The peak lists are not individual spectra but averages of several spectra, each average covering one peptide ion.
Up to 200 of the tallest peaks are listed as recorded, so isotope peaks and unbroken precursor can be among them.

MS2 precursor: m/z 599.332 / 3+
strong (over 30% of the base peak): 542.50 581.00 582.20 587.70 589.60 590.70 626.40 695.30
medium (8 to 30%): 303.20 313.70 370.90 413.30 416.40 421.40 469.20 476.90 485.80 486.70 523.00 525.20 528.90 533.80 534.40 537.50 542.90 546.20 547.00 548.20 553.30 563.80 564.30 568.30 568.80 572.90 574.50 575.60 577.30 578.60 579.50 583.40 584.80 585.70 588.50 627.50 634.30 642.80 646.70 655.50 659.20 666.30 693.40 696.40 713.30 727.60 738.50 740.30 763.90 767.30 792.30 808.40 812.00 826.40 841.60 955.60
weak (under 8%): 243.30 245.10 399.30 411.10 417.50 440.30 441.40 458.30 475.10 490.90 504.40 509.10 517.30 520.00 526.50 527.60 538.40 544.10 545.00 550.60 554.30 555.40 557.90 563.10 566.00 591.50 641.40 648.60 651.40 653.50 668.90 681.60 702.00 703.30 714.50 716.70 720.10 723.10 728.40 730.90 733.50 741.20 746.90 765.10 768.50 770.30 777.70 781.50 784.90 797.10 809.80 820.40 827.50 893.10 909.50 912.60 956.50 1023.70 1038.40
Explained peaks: y(2) +QR = 303.20, y(3) +I = 416.40, y(5) +PL = 626.40, y(6) +N = 740.30, y(6)^2+ = 370.90, y(7) +T = 841.60, y(7)^2+ = 421.40, y(8)^2+ +E = 485.80, y(9)^2+ +I = 542.50, y(11)^2+ +LI = 655.50, b(6) = 713.30, b(7) +I = 826.40, b(9)^2+ +ET = 528.90, b(11)^2+ +NP = 634.30, b(6)-H2O = 695.30, b(4)-H2O or b(8)-H2O^2+ = 469.20, y(5) M+1 = 627.50, b(6)-H2O M+1 = 696.40, y(6) M+1 = 741.20, b(7) M+1 = 827.50
Sequences that fit:
  ELDELIIETNPLIQR, very strong, 99%
PTMs: none | Monoisotopic mass: 1794.9727 Da | Share of listed intensity explained: 25% | Bond coverage: 9 of 14 | Protein match: Ring assembly protein 3 (rng3, O74994) | Protein positions: 582-596

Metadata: In terms of species, the sample is from Schizosaccharomyces pombe. The experiment used CID for fragmentation. Low-resolution MS/MS; allow 0.5 m/z on fragment masses.